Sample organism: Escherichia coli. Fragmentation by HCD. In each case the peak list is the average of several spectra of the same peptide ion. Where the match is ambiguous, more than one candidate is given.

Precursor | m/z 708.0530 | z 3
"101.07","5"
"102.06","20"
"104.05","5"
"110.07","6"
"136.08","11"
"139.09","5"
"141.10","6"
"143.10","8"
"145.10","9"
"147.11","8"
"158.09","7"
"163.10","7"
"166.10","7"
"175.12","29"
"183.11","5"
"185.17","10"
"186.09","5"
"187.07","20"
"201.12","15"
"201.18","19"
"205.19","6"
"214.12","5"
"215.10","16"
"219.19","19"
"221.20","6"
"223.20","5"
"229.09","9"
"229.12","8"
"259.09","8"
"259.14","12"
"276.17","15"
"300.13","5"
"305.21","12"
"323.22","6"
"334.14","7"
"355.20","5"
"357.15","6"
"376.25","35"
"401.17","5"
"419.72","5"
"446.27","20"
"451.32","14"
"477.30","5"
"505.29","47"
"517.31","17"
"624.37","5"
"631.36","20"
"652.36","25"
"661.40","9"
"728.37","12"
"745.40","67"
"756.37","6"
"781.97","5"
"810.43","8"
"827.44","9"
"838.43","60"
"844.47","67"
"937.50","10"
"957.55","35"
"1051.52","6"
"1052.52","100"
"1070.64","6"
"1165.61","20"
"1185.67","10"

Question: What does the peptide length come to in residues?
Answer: Peptide length = 17 residues.

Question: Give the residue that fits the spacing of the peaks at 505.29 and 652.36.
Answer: The gap is 147.07, which matches phenylalanine (F), residue mass 147.07.

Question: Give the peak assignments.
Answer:
102.06,imm E
158.09,y1-17
175.12,y1
186.09,internal NA
187.07,internal GE
201.12,internal EV-28
214.12,internal VN
215.10,internal VD
229.09,internal NN
229.12,internal EV
259.14,y2-17
276.17,y2
300.13,internal NNA
305.21,intact tag
334.14,internal EFG
357.15,internal NNAG
376.25,b1
401.17,internal GEVD
446.27,y4
477.30,a2
505.29,b2
517.31,y5
624.37,a3
631.36,y6
652.36,b3
728.37,y7-17
745.40,y7
810.43,a5
827.44,y8-17
838.43,b5
844.47,y8
937.50,b6
957.55,y9
1052.52,b7
1070.64,y10
1165.61,b8
1185.67,y11

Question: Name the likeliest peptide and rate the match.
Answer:
  (+304.21)-AEFGEVDILVNNAGITR, confident

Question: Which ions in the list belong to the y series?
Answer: y1, y2, y4, y5, y6, y7, y8, y9, y10 and y11.

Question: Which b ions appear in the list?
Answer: b1, b2, b3, b5, b6, b7 and b8.

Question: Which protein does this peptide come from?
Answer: 3-oxoacyl-[acyl-carrier-protein] reductase FabG (fabG, P0AEK2), residues 75 to 91.

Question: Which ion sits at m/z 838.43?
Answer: m/z 838.43: b5, the first 5 residues (AEFGE), charge 1+.